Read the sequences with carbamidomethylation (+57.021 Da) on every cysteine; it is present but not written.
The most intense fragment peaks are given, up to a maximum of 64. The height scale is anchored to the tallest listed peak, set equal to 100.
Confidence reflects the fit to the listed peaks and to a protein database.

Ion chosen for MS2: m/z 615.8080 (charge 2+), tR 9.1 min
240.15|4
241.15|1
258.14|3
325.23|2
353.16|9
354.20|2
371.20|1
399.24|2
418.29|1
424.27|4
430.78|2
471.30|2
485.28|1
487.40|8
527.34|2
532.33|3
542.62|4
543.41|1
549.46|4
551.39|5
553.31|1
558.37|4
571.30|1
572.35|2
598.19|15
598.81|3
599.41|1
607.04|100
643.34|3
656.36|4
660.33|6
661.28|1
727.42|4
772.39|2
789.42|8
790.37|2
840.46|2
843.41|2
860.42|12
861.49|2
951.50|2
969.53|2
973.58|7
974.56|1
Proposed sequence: EQLAEQNRKD
Assignment confidence: 0.99
Other possibilities: none
Mods: none; Molecular formula: C49H83N17O20; Theoretical neutral mass: 1229.6000 Da; Protein: Keratin, type I cytoskeletal 10 (KRT10, P13645); Species: Homo sapiens; Observed mass: 1229.601 Da; Order not fixed by the main ion series: none
Fragment annotation: 240.15 (b2-H2O), 258.14 (b2), 353.16 (b3-H2O), 418.29 (y3), 424.27 (b4-H2O), 487.40 (y8(2+)), 532.33 (y4), 549.46 (b9(2+)), 551.39 (y9(2+)), 571.30 (b5), 607.04 (p-H2O(2+)), 643.34 (y5-NH3), 660.33 (y5), 661.28 (y5+i), 789.42 (y6), 790.37 (y6+i), 860.42 (y7), 861.49 (y7+i), 969.53 (b8), 973.58 (y8), 974.56 (y8+i)

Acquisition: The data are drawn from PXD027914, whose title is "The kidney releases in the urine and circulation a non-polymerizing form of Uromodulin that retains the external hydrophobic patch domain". The sample derives from Homo sapiens. Recorded for this sample: method: Orbitrap Fusion Lumos, chymotrypsin digest, CID. The peptides come from proteins digested with chymotrypsin. Fragmentation | CID. MS2 resolution: low (0.5 m/z tolerance).